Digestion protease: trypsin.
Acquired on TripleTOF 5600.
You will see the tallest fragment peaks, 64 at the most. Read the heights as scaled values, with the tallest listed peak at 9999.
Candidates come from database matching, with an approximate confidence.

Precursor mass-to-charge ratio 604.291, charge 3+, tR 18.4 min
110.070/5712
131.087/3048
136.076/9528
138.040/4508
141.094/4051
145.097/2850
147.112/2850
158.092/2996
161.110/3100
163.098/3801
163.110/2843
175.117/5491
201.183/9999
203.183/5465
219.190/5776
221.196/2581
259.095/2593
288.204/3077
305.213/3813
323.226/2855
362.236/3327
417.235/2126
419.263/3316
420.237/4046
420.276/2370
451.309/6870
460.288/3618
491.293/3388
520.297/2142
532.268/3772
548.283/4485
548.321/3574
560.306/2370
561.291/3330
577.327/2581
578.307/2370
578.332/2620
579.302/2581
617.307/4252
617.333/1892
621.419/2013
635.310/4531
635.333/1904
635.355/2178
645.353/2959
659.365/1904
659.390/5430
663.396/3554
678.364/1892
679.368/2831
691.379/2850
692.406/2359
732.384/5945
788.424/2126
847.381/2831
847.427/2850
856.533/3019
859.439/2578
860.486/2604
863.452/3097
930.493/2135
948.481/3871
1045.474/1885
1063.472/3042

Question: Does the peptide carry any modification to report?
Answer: Yes, the peptide bears an iTRAQ 8-plex tag on the N-terminus and deamidation on N8.

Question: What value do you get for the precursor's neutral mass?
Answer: 1809.851 Da, where the mass equals 3 times (m/z − 1.00728).

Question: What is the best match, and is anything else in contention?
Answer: [iTRAQ8plex]-GGESIDTN[Deamidated]SLDELR
Confidence: confident, 98%
Also possible: -

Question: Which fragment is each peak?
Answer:
732.384	y6
175.117	y1
548.283	b3
617.307	b4-18
948.481	y8
305.213	tag ion
532.268	y4
362.236	b1
419.263	b2
863.452	b6
288.204	y2
1063.472	y9
158.092	y1-17
645.353	y5
847.427	y7
520.297	a3
417.235	y3
635.333	b4
1045.474	y9-18